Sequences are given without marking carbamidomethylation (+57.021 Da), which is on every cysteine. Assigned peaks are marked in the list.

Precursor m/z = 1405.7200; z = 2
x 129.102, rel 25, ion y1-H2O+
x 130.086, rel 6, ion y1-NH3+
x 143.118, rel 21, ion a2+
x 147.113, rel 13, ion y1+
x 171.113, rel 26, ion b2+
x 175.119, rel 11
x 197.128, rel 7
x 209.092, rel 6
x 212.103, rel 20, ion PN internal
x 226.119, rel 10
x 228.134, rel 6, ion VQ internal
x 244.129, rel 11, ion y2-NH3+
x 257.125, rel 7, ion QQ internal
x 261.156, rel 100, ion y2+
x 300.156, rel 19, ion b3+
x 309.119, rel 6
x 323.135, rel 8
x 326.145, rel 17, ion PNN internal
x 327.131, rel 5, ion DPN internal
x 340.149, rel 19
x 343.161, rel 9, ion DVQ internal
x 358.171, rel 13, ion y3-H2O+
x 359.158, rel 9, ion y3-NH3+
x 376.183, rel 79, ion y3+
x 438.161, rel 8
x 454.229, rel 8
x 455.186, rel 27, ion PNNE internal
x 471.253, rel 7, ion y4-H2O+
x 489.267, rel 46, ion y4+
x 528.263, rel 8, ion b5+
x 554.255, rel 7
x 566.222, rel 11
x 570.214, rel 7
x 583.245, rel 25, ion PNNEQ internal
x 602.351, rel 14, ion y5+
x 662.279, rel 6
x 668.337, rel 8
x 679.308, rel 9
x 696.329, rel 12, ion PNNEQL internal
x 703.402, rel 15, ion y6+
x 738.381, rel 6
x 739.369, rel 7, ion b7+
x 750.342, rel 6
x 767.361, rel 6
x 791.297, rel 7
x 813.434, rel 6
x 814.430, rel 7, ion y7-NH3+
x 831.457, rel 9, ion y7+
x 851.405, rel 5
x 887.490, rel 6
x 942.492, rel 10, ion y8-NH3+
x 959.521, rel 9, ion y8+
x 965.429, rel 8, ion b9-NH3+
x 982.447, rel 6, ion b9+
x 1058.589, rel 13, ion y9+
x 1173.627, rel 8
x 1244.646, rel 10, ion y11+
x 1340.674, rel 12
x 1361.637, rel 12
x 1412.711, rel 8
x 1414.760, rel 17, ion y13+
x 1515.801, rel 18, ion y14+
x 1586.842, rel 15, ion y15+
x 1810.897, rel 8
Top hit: GLELDPNNEQLATGLADVQQTIIDNK selected as M+1
Confidence in the match: 99%
Formula: C119H197N33O45; Matched intensity: 75%; Bonds covered: 18 of 25; Order not shown by the fragments: G1-L2, L4-D5, P6-N7, N8-E9, Q10-L11, G14-L15, A16-D17

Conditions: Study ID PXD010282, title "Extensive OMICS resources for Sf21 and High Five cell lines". The study's record names Spodoptera frugiperda and Trichoplusia ni. The protease here was trypsin. Charge deconvolution was applied to those fragments whose charge was readable.